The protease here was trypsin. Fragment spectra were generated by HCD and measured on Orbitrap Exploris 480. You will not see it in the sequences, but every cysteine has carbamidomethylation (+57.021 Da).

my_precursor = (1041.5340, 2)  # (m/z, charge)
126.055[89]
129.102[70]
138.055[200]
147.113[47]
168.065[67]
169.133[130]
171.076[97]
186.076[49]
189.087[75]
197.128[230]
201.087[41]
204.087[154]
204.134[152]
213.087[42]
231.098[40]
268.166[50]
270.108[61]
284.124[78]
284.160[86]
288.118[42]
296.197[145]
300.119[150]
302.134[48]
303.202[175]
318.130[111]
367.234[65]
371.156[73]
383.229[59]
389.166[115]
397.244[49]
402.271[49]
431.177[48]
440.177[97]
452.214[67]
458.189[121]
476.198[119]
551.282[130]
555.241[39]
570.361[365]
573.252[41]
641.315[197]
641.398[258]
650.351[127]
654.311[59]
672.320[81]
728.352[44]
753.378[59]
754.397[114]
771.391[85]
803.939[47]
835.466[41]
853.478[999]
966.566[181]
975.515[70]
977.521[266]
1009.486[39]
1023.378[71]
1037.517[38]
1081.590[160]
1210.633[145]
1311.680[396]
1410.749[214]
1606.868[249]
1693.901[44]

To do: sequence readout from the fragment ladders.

Precursor record: m/z 1041.5340 | charge 2+ | neutral mass 2081.053 Da.

y ions read from the C-terminal end; the starting point is water plus a proton (19.018):
y1 147.113: +128.095 = K
y2 204.134: +57.021 = G
y3 303.202: +99.068 = V
y4 402.271: +99.069 = V
y6 570.361: +168.090 = possibly A + P
y7 641.398: +71.037 = A
y9 853.478: +212.080 = possibly D + P
y10 966.566: +113.088 = L/I
y11 1081.590: +115.024 = D
y12 1210.633: +129.043 = E
y13 1311.680: +101.047 = T
y14 1410.749: +99.069 = V
y16 1606.868: +196.119 = possibly P + V
y17 1693.901: +87.033 = S
What remains between the final y ion and the whole peptide (MH+)? 388.16 = a stretch of undetermined residues

From the N-terminus, the b series, with one proton (1.007) as its origin:
b2 189.087: +188.080 = possibly G + M, or S + T
b3 318.130: +129.043 = E
b4 389.166: +71.036 = A
b5 476.198: +87.032 = S
b6 573.252: +97.054 = P
b7 672.320: +99.068 = V
b8 771.391: +99.071 = V

Together the steps give [188.080 Da]EASPVVTEDL[212.080 Da]A[168.090 Da]VVGK, with each open stretch written as its mass. Any L could be I.

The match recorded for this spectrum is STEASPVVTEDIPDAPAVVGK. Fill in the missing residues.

188.080 Da is ST, whose residues add up to 188.080.
212.080 Da is PD, whose residues add up to 212.080.
168.090 Da is PA, whose residues add up to 168.090.
Total: 2081.053 Da calculated, 2081.053 Da from the precursor.

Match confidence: 99%
Peak labels:
y1	147.113
y2	204.134
y3	303.202
y4	402.271
y6	570.361
y7	641.398
y9	853.478
y10	966.566
y11	1081.590
y12	1210.633
y13	1311.680
y14	1410.749
y16	1606.868
y16 2+	803.939
y17	1693.901
b2	189.087
b3	318.130
b4	389.166
b5	476.198
b6	573.252
b7	672.320
b8	771.391
y1-H2O	129.102
y9-H2O	835.466
b2-H2O	171.076
b3-H2O	300.119
b4-H2O	371.156
b5-H2O	458.189
b6-H2O	555.241
b7-H2O	654.311
b8-H2O	753.378
internal PV-CO	169.133
internal PV	197.128
internal EA	201.087
internal PD	213.087
internal TE	231.098
internal PAV	268.166
internal EAS-H2O	270.108
internal PDA	284.124
internal SPV	284.160
internal EAS	288.118
internal PVV	296.197
internal TEA	302.134
internal PAVV	367.234
internal SPVV	383.229
internal PVVT	397.244
internal PDAPA	452.214
internal PDAPAV	551.282
internal PVVTED	641.315